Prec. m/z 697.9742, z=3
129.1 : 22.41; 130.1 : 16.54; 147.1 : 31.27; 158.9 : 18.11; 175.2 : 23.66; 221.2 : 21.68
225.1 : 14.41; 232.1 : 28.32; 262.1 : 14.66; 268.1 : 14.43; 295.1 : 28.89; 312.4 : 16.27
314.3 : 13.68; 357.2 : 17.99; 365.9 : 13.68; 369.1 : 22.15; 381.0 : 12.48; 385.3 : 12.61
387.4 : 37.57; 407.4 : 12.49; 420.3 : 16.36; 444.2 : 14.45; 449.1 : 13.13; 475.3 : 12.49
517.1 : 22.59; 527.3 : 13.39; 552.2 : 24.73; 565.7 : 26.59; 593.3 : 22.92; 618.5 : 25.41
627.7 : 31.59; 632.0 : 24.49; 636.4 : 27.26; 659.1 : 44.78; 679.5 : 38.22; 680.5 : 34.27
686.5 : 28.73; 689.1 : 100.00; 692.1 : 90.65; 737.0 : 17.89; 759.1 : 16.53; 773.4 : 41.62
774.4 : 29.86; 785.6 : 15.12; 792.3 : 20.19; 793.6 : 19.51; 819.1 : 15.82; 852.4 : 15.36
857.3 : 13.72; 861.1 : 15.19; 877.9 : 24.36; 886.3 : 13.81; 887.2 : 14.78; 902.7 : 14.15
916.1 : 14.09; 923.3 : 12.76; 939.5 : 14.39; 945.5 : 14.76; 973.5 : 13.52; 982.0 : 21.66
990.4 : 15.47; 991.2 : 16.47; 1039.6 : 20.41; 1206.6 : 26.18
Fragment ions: 692.1 -> p-H2O+++; 773.4 -> y7; 387.4 -> y7++; 147.1 -> y1; 636.4 -> y6; 1206.6 -> b11; 552.2 -> y10++; 175.2 -> y3++; 129.1 -> y1-H2O; 793.6 -> b14++; 420.3 -> y4; 990.4 -> b9; 262.1 -> y2; 916.1 -> b17++; 314.3 -> a3
First choice: QRGSETDTDSEIHESASDK (confident, 99%)
Modifications: none
Elemental formula: C81H130N26O39
Calculated mass: 2090.8988 Da
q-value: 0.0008
Precursor neutral mass: 2090.901 Da

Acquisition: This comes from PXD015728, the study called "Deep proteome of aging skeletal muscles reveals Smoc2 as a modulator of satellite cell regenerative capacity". Material from Homo sapiens was analysed. The digest was prepared with trypsin. Instrument: Orbitrap Fusion Lumos. Low-resolution MS/MS; allow 0.5 m/z on fragment masses.